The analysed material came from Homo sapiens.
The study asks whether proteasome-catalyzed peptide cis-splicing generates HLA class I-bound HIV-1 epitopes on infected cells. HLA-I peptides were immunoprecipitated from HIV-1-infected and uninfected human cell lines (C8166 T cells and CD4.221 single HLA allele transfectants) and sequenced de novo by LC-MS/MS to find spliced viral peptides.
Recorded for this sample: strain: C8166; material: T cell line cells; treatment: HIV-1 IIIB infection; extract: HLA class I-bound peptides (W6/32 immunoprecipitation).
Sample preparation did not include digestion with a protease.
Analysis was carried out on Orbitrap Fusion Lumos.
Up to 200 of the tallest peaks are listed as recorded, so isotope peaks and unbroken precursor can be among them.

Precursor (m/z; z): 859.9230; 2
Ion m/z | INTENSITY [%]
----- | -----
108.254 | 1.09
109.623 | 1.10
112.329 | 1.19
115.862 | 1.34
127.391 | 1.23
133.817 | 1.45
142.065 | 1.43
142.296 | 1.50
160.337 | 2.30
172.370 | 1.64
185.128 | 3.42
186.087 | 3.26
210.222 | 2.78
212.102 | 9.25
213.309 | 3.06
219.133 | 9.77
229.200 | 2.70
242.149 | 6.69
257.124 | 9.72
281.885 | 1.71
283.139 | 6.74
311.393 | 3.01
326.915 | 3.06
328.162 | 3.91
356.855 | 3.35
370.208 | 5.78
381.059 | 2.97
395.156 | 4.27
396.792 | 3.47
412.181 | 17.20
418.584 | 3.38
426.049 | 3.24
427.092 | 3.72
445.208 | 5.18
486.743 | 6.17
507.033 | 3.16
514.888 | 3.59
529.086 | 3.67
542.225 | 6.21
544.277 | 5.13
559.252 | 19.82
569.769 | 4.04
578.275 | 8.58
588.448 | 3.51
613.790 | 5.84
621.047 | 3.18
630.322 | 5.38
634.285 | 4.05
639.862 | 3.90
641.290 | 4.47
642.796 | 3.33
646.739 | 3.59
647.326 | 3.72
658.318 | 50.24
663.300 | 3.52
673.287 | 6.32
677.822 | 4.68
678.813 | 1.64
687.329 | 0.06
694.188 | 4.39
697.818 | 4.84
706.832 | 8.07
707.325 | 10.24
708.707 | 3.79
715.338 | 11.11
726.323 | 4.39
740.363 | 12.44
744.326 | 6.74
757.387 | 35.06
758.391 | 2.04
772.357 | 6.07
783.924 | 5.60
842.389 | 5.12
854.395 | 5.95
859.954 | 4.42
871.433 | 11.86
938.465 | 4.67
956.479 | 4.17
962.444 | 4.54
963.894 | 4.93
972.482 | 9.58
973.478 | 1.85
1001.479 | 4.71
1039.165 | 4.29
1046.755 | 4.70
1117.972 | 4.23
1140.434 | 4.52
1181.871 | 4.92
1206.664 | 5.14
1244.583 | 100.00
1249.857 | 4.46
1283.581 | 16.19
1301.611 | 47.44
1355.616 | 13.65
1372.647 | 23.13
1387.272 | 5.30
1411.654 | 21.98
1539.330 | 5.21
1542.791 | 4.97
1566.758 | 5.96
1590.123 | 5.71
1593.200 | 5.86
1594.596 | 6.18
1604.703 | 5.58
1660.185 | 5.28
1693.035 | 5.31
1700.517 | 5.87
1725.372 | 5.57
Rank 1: NPAEFVVNTSNAGAGALS - firm
Precursor error: +2.5 ppm; Matched intensity: 57%; Bond coverage: 12 of 17; Protein: Filamin-A (FLNA, P21333); Location: 2446-2463; Measured neutral mass: 1717.831 Da
Peak assignments:
| m/z | ion |
|---|---|
| 185.128 | int. AL |
| 186.087 | int. NA |
| 212.102 | b2 |
| 219.133 | y2 |
| 242.149 | int. GAL |
| 257.124 | int. AGAG |
| 283.139 | b3 |
| 395.156 | b4-NH3 |
| 412.181 | b4 |
| 445.208 | int. PAEF |
| 542.225 | b5-NH3 |
| 544.277 | int. PAEFV |
| 559.252 | b5 |
| 630.322 | a6 |
| 641.290 | b6-NH3 |
| 658.318 | b6 |
| 740.363 | b7-NH3 |
| 757.387 | b7 |
| 758.391 | b7 M+1 |
| 854.395 | b8-NH3 |
| 871.433 | b8 |
| 962.444 | y11 |
| 972.482 | b9 |
| 973.478 | b9 M+1 |
| 1244.583 | b12 |
| 1301.611 | b13 |
| 1355.616 | b14-NH3 |
| 1372.647 | b14 |
| 1411.654 | b15-H2O |